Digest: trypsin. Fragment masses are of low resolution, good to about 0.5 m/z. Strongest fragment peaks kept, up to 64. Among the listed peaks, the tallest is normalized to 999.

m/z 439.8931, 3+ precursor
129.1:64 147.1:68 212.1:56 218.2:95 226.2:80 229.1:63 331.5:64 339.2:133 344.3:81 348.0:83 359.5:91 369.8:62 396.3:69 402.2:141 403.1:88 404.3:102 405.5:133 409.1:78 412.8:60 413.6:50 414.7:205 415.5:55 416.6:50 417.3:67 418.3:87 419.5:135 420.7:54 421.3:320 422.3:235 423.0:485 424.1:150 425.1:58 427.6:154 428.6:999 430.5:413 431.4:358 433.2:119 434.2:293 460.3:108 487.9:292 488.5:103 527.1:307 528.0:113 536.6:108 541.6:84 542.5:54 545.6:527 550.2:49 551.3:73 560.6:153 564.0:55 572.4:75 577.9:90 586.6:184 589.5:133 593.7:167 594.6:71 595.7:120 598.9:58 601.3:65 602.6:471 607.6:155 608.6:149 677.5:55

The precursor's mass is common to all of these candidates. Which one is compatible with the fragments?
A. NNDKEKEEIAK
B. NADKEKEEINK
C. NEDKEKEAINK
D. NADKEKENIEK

Chosen: A (NNDKEKEEIAK). Matches (b and y ions) = 15 for A, 3 for B, 5 for C and 3 for D.

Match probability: 0.99
Interpreted peaks: 129.1 = y1-H2O; 147.1 = y1; 212.1 = b2-NH3; 218.2 = y2; 229.1 = b2; 344.3 = b3; 359.5 = y6++; 402.2 = y10+++; 434.2 = prec-H2O+++; 460.3 = y4; 487.9 = y8++; 545.6 = y9++; 586.6 = b10++; 589.5 = y5; 601.3 = b5; 602.6 = y10++